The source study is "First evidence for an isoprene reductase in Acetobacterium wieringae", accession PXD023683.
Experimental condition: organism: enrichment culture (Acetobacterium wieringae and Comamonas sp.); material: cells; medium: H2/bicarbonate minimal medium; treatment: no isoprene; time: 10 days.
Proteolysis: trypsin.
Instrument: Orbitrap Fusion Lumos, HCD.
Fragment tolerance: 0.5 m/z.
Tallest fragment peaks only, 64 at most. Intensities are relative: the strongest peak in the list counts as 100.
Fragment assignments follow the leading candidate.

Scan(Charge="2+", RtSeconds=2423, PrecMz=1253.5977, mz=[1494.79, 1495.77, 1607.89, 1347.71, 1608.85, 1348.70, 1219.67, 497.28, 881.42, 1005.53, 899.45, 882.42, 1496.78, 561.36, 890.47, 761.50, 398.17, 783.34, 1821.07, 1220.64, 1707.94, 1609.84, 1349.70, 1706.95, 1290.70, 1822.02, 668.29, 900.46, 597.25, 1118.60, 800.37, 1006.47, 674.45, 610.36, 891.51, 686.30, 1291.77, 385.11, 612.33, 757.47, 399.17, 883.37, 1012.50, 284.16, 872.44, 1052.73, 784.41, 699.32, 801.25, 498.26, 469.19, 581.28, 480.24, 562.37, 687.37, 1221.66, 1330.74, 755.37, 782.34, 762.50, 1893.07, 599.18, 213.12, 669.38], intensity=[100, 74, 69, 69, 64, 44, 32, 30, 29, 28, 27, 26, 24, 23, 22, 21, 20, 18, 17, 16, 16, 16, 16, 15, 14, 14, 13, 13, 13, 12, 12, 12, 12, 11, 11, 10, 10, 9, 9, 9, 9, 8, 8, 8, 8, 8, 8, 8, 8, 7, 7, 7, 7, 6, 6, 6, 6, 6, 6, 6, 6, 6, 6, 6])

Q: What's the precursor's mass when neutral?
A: The m/z less the proton mass (1.00728), all multiplied by 2, is 2505.181 Da.

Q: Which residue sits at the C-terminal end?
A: K (lysine).

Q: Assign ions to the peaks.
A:
y5	561.36
y6 +L	674.45
y7 +S	761.50
y8 +E	890.47
y9 +D	1005.53
y10 +I	1118.60
y11 +T	1219.67
y12 +A	1290.70
y13 +G	1347.71
y14 +F	1494.79
y15 +I	1607.89
y16 +V	1706.95
y17 +N	1821.07
y20 2+ +PDA	1052.73
b7	686.30
b8 +N	800.37
b9 +V	899.45
b10 +I	1012.50
y8-H2O	872.44
y13-NH3	1330.74
b4-H2O	385.11
b6-H2O	597.25
b7-H2O	668.29
b8-H2O	782.34
b8-NH3	783.34
b9-H2O	881.42
y5 M+1	562.37
b7-H2O M+1	669.38
y7 M+1	762.50
b8-NH3 M+1	784.41
b8 M+1	801.25
y8 M+1	891.51
b9 M+1	900.46
y9 M+1	1006.47
y11 M+1	1220.64
y12 M+1	1291.77
y13 M+1	1348.70
y14 M+1	1495.77
y15 M+1	1608.85
y16 M+1	1707.94
y17 M+1	1822.02

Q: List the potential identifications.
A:
* EASDPDANVIFGATIDESLGDEIK - confident

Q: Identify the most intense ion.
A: mz=1494.79; ion=y14; description=the last 14 residues (FGATIDESLGDEIK), charge 1+

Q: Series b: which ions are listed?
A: b7, b8, b9 and b10.